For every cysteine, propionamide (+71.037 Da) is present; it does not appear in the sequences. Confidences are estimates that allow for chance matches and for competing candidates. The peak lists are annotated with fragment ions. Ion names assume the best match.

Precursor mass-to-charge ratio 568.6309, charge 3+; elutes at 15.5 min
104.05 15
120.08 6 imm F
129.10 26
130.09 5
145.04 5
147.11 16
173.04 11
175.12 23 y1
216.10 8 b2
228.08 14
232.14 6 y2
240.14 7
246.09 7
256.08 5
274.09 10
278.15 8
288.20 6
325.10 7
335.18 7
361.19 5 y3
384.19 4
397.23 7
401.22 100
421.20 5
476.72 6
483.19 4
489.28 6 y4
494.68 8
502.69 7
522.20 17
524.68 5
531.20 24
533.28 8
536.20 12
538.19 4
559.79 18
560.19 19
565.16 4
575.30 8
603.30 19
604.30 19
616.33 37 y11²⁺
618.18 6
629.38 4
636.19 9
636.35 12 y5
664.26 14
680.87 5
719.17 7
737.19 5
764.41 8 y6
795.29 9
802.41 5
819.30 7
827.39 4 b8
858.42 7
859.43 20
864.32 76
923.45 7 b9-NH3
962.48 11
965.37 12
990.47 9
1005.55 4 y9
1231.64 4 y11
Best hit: TNEKPEGALQFKEGR (99%)
Modifications: none
Molecular formula: C73H118N22O25
Calculated monoisotopic mass: 1702.8638 Da
Error: +4.1 ppm
Explained intensity: 17%
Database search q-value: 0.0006
Observed mass: 1702.871 Da
Peptide ends: one end was not made by the enzyme
Residues whose order the peaks leave open: T1-N2, E3-K4, P5-E6, G7-A8

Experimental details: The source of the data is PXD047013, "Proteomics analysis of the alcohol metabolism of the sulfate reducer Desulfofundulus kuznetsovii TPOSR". The sample originates from Desulfofundulus sp. TPOSR. Conditions of this sample: strain: TPOSR (DSM 110707); genome: GCF_011393055.1; material: cells; treatment: lactate (20 mM) as electron donor; time: mid-exponential phase. Protease for the digest: trypsin. Data were collected with HCD fragmentation on Orbitrap Exploris 480.